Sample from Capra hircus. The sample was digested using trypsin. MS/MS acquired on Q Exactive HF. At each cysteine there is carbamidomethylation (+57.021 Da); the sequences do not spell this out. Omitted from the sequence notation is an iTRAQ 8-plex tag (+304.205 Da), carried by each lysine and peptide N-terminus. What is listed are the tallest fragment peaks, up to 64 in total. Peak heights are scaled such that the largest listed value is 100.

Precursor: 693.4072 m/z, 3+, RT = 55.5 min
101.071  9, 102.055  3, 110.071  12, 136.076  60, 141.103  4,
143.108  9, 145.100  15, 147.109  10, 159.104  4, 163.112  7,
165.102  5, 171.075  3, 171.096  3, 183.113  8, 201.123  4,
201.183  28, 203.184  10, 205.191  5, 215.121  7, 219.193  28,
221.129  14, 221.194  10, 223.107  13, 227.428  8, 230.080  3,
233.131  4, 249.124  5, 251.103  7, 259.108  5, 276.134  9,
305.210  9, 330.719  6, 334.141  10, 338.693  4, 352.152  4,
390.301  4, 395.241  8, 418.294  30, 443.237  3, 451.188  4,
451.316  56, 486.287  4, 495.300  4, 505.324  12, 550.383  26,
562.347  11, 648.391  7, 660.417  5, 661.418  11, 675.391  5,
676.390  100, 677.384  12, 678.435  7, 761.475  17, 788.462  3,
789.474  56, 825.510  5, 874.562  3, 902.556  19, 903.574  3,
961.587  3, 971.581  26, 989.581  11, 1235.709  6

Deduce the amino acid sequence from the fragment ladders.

The precursor sits at m/z 693.4072 with charge 3+, so the neutral mass is 2077.200 Da.

y ladder (C-terminus first), start = water + proton (19.018):
y1 451.316: +432.298 = K(+304.21)
y2 550.383: +99.067 = V
y3 678.435: +128.052 = Q
y4 825.510: +147.075 = F
What is left from the last y ion to MH+: 1252.70 = an unresolved gap

b series | from N-terminus | start H+ (1.007):
b1 418.294: +417.287 = L/I with the terminal +304.21
b2 505.324: +87.030 = S
b3 562.347: +57.023 = G
b4 676.390: +114.043 = N
b5 789.474: +113.084 = L/I
b6 902.556: +113.082 = L/I
b7 989.581: +87.025 = S

b 989.581 plus y 825.510 differs from the neutral mass plus two protons by 264.12 = a gap that fits T + Y (order open)

Reading, N- to C-terminus: LSGNLLS[264.12]FQVK (unresolved stretches are given as masses). L is written for L/I.

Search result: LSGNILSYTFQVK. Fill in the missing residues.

264.12 = YT (calculated 264.111)
Its calculated mass is 2077.203 Da, and the precursor gives 2077.200.

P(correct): 99%
Annotation: 101.071 immonium Q, 136.076 immonium Y, 183.113 int. LS-H2O, 201.123 int. LS, 221.129 int. TF-CO, 223.107 int. SY-CO, 249.124 int. TF, 251.103 int. SY, 276.134 int. FQ, 305.210 cleaved tag, 390.301 a1, 418.294 b1, 451.316 y1, 505.324 b2, 550.383 y2, 562.347 b3, 648.391 a4, 661.418 y3-NH3, 676.390 b4, 678.435 y3, 761.475 a5, 789.474 b5, 825.510 y4, 874.562 a6, 902.556 b6, 961.587 a7, 971.581 b7-H2O, 989.581 b7